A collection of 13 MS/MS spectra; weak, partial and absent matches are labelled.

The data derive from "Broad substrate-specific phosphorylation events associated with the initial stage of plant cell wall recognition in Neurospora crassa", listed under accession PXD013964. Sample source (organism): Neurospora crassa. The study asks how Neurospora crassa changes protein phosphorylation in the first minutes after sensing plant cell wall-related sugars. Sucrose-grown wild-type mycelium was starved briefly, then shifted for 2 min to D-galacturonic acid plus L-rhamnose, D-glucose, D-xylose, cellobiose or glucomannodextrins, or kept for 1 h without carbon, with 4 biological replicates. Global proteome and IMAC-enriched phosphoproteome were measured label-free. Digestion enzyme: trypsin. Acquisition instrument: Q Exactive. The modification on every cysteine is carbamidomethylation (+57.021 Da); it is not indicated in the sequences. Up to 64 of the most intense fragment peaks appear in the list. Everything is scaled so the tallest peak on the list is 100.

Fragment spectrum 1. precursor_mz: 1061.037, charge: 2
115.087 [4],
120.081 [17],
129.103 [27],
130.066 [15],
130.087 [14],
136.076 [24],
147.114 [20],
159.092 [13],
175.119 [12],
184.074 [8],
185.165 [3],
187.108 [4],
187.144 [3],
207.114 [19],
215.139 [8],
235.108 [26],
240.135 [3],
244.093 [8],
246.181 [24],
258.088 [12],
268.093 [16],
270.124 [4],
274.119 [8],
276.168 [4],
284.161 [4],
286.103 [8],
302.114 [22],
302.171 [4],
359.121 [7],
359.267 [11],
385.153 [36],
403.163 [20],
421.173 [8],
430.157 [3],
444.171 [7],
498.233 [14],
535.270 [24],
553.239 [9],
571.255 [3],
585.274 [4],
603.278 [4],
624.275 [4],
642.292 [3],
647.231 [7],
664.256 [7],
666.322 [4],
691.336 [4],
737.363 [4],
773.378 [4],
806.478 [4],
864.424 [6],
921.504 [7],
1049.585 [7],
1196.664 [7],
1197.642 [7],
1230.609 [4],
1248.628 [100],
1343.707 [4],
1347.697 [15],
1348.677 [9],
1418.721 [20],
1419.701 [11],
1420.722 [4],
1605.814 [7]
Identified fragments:
mz,ion
175.119,y1
276.168,y2
535.270,y4
864.424,y7
1248.628,y11
1347.697,y12
1418.721,y13
302.114,b2
403.163,b3
603.278,b5
773.378,b7
1230.609,y11-H2O
385.153,b3-H2O
498.233,b4-H2O
585.274,b5-H2O
274.119,a2
187.108,int SV
187.144,int TI-CO
215.139,int TI
284.161,int TIS-H2O
302.171,int TIS
159.092,immonium W
Possible sequences:
1. DWTISVAVPTSVITDCVTR via the M+1 peak - 0.99
Explained intensity: 45%

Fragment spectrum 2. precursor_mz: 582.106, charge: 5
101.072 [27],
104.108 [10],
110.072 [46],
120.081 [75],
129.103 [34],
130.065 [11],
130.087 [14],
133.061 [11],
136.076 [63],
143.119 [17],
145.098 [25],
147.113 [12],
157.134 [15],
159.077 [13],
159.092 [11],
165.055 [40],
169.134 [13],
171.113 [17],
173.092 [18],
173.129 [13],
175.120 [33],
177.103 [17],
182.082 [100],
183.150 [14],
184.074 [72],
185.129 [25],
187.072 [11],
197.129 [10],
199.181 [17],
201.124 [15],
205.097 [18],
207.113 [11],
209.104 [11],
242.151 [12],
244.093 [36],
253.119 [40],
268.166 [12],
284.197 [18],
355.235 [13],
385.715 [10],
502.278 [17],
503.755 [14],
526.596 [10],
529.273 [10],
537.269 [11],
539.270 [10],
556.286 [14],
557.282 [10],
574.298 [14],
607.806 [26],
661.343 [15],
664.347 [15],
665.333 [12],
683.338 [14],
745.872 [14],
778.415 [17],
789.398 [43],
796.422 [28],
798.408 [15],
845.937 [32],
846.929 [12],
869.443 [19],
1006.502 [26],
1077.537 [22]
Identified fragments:
mz,ion
175.120,y1
661.343,y5
798.408,y6
869.443,y7
1006.502,y8
503.755,y8++
1077.537,y9
539.270,y9++
607.806,y10++
664.347,y11++
745.872,y12++
789.398,y13++
526.596,y13+++
845.937,y14++
574.298,b6
556.286,b6-H2O
557.282,b6-NH3
101.072,a1
242.151,int AIG
355.235,int QII
110.072,immonium H
120.081,immonium F
136.076,immonium Y
Possible sequences:
1. QAIGFGITADQIISYLHAHAHQQMVR via the M+1 peak - 0.90
Explained intensity: 41%

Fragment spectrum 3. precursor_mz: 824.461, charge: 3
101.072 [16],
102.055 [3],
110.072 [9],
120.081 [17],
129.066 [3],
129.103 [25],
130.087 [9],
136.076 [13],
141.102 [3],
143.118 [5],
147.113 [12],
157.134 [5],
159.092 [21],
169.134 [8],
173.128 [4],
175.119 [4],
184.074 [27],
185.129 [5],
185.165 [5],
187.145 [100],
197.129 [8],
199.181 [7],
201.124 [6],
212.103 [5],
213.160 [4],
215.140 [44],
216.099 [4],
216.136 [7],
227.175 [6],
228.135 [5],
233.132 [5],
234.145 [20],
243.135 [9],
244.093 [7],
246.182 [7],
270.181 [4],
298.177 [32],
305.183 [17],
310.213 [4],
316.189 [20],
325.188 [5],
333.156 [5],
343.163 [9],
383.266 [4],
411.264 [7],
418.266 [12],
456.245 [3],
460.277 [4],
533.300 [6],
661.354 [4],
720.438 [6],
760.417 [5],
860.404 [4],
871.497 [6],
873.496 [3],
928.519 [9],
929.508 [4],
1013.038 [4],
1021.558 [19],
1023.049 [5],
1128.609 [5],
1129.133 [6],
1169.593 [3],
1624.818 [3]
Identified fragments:
mz,ion
147.113,y1
234.145,y2
305.183,y3
418.266,y4
533.300,y5
661.354,y6
760.417,y7
873.496,y8
871.497,y16++
928.519,y17++
1021.558,y18++
1128.609,y20++
215.140,b2
316.189,b3
129.103,y1-H2O
130.087,y1-NH3
216.136,y2-H2O
201.124,y4-NH3++
1013.038,y18-NH3++
197.129,b2-H2O
298.177,b3-H2O
411.264,b4-H2O
187.145,a2
157.134,int IA-CO
185.129,int IA
185.165,int VL-CO
199.181,int LI-CO
213.160,int VL
216.099,int NT
227.175,int LI
228.135,int VQ
244.093,int QD
310.213,int PVL
343.163,int VQD
456.245,int IVQD
101.072,immonium Q
159.092,immonium W
Possible sequences:
1. TLTIWNTNTSRPVLIVQDIASK via the M+1 peak - 0.99
Explained intensity: 73%

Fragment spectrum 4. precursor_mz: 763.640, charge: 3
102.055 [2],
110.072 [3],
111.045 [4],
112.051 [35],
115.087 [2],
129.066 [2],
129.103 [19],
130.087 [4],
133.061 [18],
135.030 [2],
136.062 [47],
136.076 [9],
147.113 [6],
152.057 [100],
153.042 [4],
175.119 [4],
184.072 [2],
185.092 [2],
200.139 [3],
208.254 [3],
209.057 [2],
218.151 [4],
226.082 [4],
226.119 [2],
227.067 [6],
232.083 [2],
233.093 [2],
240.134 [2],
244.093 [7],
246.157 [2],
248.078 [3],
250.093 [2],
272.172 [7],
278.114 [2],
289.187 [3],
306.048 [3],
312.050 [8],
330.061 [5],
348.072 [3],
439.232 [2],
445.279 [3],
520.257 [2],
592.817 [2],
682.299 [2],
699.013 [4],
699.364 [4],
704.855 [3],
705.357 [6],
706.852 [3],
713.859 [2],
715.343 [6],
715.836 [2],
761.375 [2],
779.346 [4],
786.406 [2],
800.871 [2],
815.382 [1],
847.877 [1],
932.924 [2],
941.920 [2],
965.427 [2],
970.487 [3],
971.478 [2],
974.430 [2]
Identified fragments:
mz,ion
147.113,y1
682.299,y5
779.346,y6
244.093,b2
129.103,y1-H2O
130.087,y1-NH3
715.343,y6-CH4SO
226.082,b2-H2O
227.067,b2-NH3
102.055,immonium E
Possible sequences:
1. DQPSS[Phospho]PRDECEKPQM[Oxidation]MEK via the M+1 peak - 0.30
2. DQPS[Phospho]SPRDECEKPQM[Oxidation]MEK via the M+1 peak - 0.15
3. DQPS[Phospho]SPRDECEKPQMM[Oxidation]EK via the M+1 peak - 0.15
The peaks do not settle the modification site.

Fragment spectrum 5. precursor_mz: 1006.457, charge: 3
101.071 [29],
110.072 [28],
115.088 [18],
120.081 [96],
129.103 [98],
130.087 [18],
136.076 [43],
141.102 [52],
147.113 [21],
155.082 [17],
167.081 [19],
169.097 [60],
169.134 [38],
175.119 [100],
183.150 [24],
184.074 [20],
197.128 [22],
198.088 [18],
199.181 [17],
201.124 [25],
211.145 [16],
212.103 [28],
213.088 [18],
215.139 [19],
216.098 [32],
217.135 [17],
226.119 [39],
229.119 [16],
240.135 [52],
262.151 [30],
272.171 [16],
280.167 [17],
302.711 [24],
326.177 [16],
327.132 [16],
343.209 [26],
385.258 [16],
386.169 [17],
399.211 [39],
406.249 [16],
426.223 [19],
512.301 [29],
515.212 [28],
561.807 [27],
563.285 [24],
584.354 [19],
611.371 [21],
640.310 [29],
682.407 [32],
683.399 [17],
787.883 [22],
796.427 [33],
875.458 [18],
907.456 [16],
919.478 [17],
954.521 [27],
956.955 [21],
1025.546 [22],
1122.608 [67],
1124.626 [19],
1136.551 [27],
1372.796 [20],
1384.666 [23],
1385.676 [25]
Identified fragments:
mz,ion
175.119,y1
426.223,y3
563.285,y4
875.458,y8
1136.551,y22-H3PO4++
386.169,b4-H2O
515.212,b5-H2O
101.071,immonium Q
110.072,immonium H
120.081,immonium F
Possible sequences:
1. TSNTEIPVGSLNSES[Phospho]GPDQFGAALHNHR via the M+2 peak - 0.25
2. TSNTEIPVGSLNS[Phospho]ESGPDQFGAALHNHR via the M+2 peak - 0.15
3. TSNTEIPVGS[Phospho]LNSESGPDQFGAALHNHR via the M+2 peak - 0.10
The peaks do not settle the modification site.

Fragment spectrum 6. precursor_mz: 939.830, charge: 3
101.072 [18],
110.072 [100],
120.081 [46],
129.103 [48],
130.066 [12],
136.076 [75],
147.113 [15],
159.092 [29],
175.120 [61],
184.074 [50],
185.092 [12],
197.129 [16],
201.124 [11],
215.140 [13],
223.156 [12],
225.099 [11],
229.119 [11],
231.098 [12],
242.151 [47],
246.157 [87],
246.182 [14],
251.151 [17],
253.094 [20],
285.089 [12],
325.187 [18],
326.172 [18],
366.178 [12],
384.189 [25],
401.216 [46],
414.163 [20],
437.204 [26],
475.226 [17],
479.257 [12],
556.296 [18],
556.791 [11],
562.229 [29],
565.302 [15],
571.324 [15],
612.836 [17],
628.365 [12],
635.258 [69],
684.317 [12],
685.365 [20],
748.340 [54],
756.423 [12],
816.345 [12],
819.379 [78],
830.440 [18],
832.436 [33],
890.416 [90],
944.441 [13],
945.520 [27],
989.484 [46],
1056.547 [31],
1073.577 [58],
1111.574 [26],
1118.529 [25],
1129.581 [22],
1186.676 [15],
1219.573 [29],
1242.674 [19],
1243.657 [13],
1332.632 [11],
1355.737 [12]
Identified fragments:
mz,ion
175.120,y1
246.157,y2
475.226,y4
635.258,y5
748.340,y6
819.379,y7
890.416,y8
989.484,y9
1118.529,y10
1219.573,y11
628.365,b6
756.423,b7
479.257,b9++
1129.581,b11
565.302,b11++
1242.674,b12
1355.737,b13
437.204,y8-NH3++
1111.574,b11-H2O
556.296,b11-H2O++
556.791,b11-NH3++
612.836,b12-H2O++
197.129,int TI-H2O
201.124,int VT
215.140,int TI
229.119,int DL
231.098,int TE
242.151,int LQ
101.072,immonium Q
Possible sequences:
1. KVTDLAQNSATILQLTEVAALCNDAR via the M+2 peak - 0.98
Explained intensity: 49%

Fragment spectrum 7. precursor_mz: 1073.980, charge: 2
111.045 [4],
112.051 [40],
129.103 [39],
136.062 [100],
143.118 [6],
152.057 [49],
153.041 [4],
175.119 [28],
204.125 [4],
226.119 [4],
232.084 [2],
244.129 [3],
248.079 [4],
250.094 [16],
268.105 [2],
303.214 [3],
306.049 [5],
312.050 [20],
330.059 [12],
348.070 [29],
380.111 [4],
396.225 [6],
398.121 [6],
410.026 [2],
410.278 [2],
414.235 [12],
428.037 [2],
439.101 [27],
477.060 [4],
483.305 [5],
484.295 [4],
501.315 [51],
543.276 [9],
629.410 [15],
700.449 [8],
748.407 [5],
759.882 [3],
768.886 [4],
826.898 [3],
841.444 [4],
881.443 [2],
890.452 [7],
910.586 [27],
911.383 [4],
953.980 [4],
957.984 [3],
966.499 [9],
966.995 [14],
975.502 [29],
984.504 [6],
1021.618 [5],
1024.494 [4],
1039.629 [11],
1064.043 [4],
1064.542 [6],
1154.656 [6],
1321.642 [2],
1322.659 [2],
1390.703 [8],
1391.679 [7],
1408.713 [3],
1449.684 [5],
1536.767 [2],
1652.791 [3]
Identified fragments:
mz,ion
175.119,y1
303.214,y2
501.315,y4
629.410,y5
700.449,y6
910.586,y8
1039.629,y9
1154.656,y10
414.235,b4
543.276,b5
483.305,y4-H2O
1021.618,y9-H2O
396.225,b4-H2O
143.118,a2
1024.494,precursor-H3PO4++
410.278,int PLAK
Possible sequences:
1. AVKDES[Phospho]S[Phospho]DDEPLAKPTKR via the M+1 peak - 0.99
Explained intensity: 27%

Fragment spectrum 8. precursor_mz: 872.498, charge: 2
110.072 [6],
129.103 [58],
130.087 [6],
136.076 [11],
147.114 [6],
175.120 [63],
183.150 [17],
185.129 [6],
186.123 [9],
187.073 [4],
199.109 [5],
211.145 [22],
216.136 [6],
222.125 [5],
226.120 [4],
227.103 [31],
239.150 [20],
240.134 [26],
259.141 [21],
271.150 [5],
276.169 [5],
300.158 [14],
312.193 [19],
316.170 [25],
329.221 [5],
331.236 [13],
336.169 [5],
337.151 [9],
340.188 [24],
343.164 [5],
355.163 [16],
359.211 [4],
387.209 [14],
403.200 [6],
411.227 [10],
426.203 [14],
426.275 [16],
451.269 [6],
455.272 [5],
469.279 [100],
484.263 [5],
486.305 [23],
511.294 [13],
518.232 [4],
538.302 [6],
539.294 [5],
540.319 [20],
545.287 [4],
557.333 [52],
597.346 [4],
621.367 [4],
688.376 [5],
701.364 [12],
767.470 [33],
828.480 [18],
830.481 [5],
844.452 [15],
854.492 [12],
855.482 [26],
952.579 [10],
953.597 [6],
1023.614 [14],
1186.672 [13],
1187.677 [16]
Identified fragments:
mz,ion
147.114,y1
331.236,y3
557.333,y5
767.470,y7
952.579,y9
1023.614,y10
1186.672,y11
129.103,y1-H2O
130.087,y1-NH3
239.150,b2-H2O
240.134,b2-NH3
355.163,b3-NH3
426.203,b4-NH3
538.302,b5-H2O
701.364,b6-H2O
300.158,int DAL
340.188,int LPE
411.227,int PEIA
621.367,int PLPEIA
136.076,immonium Y
1187.677,y11 iso1
Possible sequences:
1. QKDALYAGKPLPEIAK via the M+2 peak - 0.90
Explained intensity: 39%

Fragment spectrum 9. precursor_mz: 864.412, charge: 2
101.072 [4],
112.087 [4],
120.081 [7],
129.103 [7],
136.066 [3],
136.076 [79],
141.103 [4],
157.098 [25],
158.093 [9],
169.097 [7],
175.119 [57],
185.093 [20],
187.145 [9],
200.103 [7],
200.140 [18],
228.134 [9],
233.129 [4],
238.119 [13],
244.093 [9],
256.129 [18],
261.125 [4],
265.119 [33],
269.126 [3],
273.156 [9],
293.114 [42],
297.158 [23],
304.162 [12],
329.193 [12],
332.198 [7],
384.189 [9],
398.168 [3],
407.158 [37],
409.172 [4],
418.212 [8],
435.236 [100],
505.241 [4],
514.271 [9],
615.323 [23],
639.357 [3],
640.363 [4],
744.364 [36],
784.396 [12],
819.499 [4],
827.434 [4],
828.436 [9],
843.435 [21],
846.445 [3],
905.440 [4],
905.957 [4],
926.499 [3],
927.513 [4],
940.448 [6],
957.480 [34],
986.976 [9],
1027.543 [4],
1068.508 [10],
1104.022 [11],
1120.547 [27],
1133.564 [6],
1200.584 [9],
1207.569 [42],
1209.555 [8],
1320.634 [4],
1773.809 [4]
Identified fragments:
mz,ion
175.119,y1
329.193,y3
514.271,y5
615.323,y6
744.364,y7
843.435,y8
957.480,y9
1120.547,y10
1207.569,y11
293.114,b2
407.158,b3
158.093,y1-NH3
940.448,y9-NH3
265.119,a2
200.140,int NL-CO
228.134,int NL
244.093,int EN
101.072,immonium Q
112.087,immonium R-NH3
136.076,immonium Y
Possible sequences:
1. YENLSYNVETGQGPR via the M+1 peak - 0.99
Explained intensity: 54%

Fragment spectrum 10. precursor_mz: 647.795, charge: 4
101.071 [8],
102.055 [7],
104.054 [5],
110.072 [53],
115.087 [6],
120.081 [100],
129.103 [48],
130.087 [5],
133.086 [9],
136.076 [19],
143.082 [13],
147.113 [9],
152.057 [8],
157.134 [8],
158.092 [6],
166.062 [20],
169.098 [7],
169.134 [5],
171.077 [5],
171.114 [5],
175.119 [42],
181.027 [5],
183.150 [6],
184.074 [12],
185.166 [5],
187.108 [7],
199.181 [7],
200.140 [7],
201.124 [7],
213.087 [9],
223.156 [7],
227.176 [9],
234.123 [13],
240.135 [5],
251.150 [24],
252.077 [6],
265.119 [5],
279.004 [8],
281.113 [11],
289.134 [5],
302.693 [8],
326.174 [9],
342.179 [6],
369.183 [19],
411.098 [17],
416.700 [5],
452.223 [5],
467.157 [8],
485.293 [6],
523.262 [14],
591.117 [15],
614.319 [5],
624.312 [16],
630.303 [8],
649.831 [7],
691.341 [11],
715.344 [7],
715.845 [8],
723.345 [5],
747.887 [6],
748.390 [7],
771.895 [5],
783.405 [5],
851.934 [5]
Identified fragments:
mz,ion
175.119,y1
614.319,y11++
649.831,y12++
715.344,y13++
771.895,y14++
158.092,y1-NH3
101.071,immonium Q
104.054,immonium M
110.072,immonium H
715.845,y13++ iso1
Possible sequences:
1. S[Phospho]M[Oxidation]SGLHQHALMAANRPMSPMPAR via the M+1 peak - 0.30
2. SM[Oxidation]S[Phospho]GLHQHALMAANRPMSPMPAR via the M+1 peak - 0.10
3. S[Phospho]MSGLHQHALM[Oxidation]AANRPMSPMPAR via the M+1 peak - 0.05
The peaks do not settle the modification site.

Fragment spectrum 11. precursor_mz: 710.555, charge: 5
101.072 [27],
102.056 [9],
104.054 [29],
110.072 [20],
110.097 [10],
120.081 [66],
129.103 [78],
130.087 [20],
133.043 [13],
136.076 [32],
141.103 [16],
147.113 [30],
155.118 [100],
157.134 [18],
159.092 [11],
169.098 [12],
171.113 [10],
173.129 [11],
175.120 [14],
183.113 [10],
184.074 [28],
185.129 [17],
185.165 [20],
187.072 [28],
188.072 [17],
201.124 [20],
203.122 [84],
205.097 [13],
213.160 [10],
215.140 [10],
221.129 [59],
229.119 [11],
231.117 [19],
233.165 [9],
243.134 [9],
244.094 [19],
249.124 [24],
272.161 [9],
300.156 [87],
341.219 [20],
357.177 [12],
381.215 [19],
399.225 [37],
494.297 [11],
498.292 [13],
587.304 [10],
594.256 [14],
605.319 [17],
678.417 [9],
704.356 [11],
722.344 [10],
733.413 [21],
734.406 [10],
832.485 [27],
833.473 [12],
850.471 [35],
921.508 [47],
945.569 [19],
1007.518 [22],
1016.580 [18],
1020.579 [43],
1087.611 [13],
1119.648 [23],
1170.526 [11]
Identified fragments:
mz,ion
147.113,y1
605.319,y5
733.413,y6
832.485,y7
945.569,y8
1016.580,y18++
231.117,b2
594.256,b10++
129.103,y1-H2O
130.087,y1-NH3
587.304,y5-H2O
203.122,a2
357.177,int QDI
101.072,immonium Q
102.056,immonium E
104.054,immonium M
110.072,immonium H
120.081,immonium F
133.043,immonium C(cam)
Possible sequences:
1. VMQDICSDHTAAADKFIQDAELAAIVKEETVK via the M+2 peak - 0.85
Explained intensity: 35%

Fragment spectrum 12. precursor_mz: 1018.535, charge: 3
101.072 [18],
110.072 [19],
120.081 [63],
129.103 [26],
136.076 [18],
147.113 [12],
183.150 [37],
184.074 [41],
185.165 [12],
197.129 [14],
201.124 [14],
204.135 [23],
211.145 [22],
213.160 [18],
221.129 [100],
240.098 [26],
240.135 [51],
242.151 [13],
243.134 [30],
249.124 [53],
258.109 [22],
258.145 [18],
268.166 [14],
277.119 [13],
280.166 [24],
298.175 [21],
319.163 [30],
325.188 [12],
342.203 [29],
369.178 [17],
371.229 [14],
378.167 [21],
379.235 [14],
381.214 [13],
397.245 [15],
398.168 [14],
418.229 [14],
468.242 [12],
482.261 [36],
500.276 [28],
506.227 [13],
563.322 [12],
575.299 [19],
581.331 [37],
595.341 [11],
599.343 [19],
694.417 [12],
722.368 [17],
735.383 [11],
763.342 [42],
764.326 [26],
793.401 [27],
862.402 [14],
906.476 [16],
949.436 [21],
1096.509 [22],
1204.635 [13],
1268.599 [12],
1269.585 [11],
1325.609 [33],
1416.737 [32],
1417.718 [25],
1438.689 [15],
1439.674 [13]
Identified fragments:
mz,ion
147.113,y1
575.299,y5
722.368,y6
793.401,y7
906.476,y8
1204.635,y11
1416.737,y13
249.124,b2
378.167,b3
506.227,b4
129.103,y1-H2O
735.383,y14-H2O++
221.129,a2
280.166,int PIS-H2O
298.175,int PIS
397.245,int PISV
398.168,int PDGQ
101.072,immonium Q
110.072,immonium H
120.081,immonium F
Possible sequences:
1. TFEQLTTPISVVTFAPDGQLLAFGSFHK via the M+2 peak - 0.90
Explained intensity: 36%

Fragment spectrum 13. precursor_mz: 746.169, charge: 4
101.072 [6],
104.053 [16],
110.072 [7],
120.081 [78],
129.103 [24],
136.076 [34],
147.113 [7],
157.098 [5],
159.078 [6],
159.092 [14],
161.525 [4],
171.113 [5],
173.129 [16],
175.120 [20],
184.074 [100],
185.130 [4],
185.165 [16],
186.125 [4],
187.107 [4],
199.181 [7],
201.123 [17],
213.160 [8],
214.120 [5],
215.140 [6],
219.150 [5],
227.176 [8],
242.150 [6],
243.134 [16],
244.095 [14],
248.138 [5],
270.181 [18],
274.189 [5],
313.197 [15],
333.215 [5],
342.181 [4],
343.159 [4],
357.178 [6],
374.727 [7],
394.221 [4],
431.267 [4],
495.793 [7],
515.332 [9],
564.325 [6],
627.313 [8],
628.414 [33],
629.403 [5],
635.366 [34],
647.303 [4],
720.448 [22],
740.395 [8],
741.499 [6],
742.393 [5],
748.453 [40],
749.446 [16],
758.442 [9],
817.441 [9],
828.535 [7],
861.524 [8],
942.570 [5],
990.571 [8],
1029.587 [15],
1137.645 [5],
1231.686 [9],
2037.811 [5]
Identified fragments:
mz,ion
175.120,y1
274.189,y2
515.332,y4
628.414,y5
741.499,y6
828.535,y7
942.570,y8
1029.587,y9
1231.686,y11
313.197,b3
564.325,b6
635.366,b7
748.453,b8
374.727,b8++
861.524,b9
431.267,b9++
990.571,b10
495.793,b10++
1137.645,b11
740.395,b14++
720.448,a8
129.103,int GV-CO
157.098,int GV
171.113,int LG
173.129,int VT-CO
185.130,int AI
185.165,int IV-CO
186.125,int VN-CO
199.181,int IL-CO
201.123,int VT
213.160,int IV
214.120,int VN
215.140,int LE-CO
227.176,int IL
242.150,int IQ
243.134,int LE
244.095,int NE
270.181,int LGV
343.159,int VNE
357.178,int NEL
101.072,immonium Q
120.081,immonium F
Possible sequences:
1. RGVPPGAILEFVNELGVTTSNSIIQIVR via the M+2 peak - 0.85
2. RGVPPGAILEFVN[Deamidated]ELGVTTSNSIIQIVR via the M+1 peak - 0.15
Deamidation and a 13C precursor both add about 1 Da.
Explained intensity: 66%